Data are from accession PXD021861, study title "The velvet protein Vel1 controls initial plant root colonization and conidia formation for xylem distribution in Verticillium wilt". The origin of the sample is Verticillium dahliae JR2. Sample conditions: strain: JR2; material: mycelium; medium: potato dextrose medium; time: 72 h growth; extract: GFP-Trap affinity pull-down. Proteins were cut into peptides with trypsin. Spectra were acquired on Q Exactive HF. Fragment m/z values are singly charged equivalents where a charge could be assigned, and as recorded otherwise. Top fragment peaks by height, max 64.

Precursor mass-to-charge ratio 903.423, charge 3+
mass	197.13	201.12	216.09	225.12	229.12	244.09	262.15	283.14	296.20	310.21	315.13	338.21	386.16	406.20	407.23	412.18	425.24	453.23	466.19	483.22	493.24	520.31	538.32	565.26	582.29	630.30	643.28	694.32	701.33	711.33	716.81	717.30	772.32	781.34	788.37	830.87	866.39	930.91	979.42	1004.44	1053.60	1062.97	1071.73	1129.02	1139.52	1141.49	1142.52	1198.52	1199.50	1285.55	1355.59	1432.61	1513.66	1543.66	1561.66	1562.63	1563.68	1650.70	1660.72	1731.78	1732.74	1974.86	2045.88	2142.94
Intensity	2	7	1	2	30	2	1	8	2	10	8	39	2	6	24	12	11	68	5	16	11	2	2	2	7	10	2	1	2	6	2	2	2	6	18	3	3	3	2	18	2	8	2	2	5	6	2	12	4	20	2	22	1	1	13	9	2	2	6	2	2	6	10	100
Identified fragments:
y2	262.15
y4	406.20
y5	493.24
y6	630.30
y7	701.33
y8	788.37
y10	1004.44
y11	1141.49
y12	1198.52
y13	1285.55
y13^2+	643.28
y14	1432.61
y14^2+	716.81
y15	1561.66
y15^2+	781.34
y16	1660.72
y16^2+	830.87
y17	1731.78
y17^2+	866.39
y18^2+	930.91
y19	1974.86
y20	2045.88
y21	2142.94
b2	225.12
b3	338.21
b4	453.23
y15-H2O	1543.66
y15-H2O^2+	772.32
y19-NH3^2+	979.42
y21-H2O^2+	1062.97
a2	197.13
a3	310.21
a4	425.24
internal-LD-CO	201.12
internal-LD	229.12
internal-NE	244.09
internal-PAN	283.14
internal-ANE	315.13
internal-ANEA	386.16
internal-PANE	412.18
internal-PANEA	483.22
internal-PANEAV	582.29
Proposed peptide: [Gln->pyro-Glu]-QLLDLPANEAVEFSGHTDSAHSGSSR
Assignment confidence: 99%
PTMs: cyclisation to pyroglutamate on the N-terminus | Calculated mass: 2707.2474 Da | Measured neutral mass: 2707.247 Da | Order not fixed by the main ion series: Q1-L2, T17-D18, G23-S24, S25-R26